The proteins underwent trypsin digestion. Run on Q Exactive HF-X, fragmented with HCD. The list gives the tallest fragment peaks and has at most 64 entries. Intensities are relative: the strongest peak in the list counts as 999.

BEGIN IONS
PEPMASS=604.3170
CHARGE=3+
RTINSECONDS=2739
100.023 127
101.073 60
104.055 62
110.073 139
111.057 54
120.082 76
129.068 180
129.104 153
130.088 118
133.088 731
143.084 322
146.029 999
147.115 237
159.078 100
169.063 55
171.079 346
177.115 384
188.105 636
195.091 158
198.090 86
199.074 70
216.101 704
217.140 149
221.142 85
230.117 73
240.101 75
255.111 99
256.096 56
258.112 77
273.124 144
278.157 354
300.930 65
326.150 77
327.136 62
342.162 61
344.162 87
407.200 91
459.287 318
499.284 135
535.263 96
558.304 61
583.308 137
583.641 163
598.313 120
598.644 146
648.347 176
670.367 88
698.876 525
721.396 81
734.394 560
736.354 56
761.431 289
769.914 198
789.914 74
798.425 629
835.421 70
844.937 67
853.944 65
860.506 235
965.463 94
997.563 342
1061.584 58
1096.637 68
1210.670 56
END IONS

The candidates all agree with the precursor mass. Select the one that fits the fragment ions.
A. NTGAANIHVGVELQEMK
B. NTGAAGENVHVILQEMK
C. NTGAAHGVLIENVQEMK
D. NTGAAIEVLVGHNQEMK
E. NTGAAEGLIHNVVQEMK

Choose B, NTGAAGENVHVILQEMK.

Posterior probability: 99%
Identified fragments:
mz,ion
147.115,y1
278.157,y2
407.200,y3
535.263,y4
648.347,y5
761.431,y6
860.506,y7
997.563,y8
499.284,y8²⁺
1096.637,y9
1210.670,y10
670.367,y11²⁺
698.876,y12²⁺
734.394,y13²⁺
769.914,y14²⁺
798.425,y15²⁺
216.101,b2
273.124,b3
344.162,b4
129.104,y1-H2O
130.088,y1-NH3
789.914,y15-NH3²⁺
198.090,b2-H2O
199.074,b2-NH3
255.111,b3-H2O
256.096,b3-NH3
326.150,b4-H2O
327.136,b4-NH3
188.105,a2
598.313,precursor-H2O³⁺
598.644,precursor-NH3³⁺
129.068,internal-GA
143.084,internal-AA
159.078,internal-TG
230.117,internal-TGA
240.101,internal-QE-H2O
258.112,internal-QE
101.073,immonium Q
104.055,immonium M
110.073,immonium H